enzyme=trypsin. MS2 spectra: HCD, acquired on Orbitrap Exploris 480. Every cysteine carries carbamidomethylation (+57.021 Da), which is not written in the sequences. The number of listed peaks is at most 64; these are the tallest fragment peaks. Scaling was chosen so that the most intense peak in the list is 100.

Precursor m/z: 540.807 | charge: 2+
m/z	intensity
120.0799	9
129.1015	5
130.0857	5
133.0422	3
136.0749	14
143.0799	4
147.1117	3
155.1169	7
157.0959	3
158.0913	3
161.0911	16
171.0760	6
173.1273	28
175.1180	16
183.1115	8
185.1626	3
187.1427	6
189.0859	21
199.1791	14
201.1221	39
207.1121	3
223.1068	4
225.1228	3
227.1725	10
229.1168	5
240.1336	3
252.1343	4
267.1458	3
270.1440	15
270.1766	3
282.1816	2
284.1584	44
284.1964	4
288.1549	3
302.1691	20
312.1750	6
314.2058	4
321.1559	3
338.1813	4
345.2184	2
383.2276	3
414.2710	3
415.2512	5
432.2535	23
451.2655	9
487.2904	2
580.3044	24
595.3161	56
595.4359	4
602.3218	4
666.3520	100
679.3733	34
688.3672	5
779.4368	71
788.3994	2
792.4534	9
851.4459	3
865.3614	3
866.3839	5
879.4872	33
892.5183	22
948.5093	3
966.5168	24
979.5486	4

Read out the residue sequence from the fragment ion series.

Precursor neutral mass is 1079.599 Da (m/z 540.807, charge state 2+).

In the y series, reading runs from the C-terminus and begins at water plus a proton (19.018):
y1 175.1180: +156.1002 = R
y ion 432.2535: +257.1355 = a gap that may be A + W, or E + K, or R + T (this step gives no order)
y ion 595.3161: +163.0626 = Y
y ion 666.3520: +71.0359 = A
y ion 779.4368: +113.0848 = L/I
y ion 892.5183: +113.0815 = L/I
y ion 979.5486: +87.0303 = S
Taking the last y ion from MH+ leaves 101.06 = T

b ladder from the N-terminus, baseline proton = 1.007:
b2 189.0859: +188.0786 = a gap that may be G + M, or S + T (this step gives no order)
b3 302.1691: +113.0832 = L/I
b4 415.2512: +113.0821 = L/I

So far the sequence reads TSLLAY{257.1355}R, with masses in place of the unread parts. Read L as L or I.

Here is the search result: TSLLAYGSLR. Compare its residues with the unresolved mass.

257.1355: GSL, 257.138 by calculation
Whole peptide: calculated 1079.598 Da, measured 1079.599.

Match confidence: confident, 99%
What each peak is:
136.0749: imm. Y
158.0913: y1-NH3
161.0911: a2
171.0760: b2-H2O
173.1273: SL-CO internal
175.1180: y1
183.1115: SL-H2O internal
189.0859: b2
199.1791: LL-CO internal
201.1221: SL internal
227.1725: LL internal
284.1584: b3-H2O
302.1691: b3
314.2058: SLL internal
415.2512: b4
432.2535: y4
595.3161: y5
666.3520: y6
688.3672: b7-H2O
779.4368: y7
892.5183: y8
979.5486: y9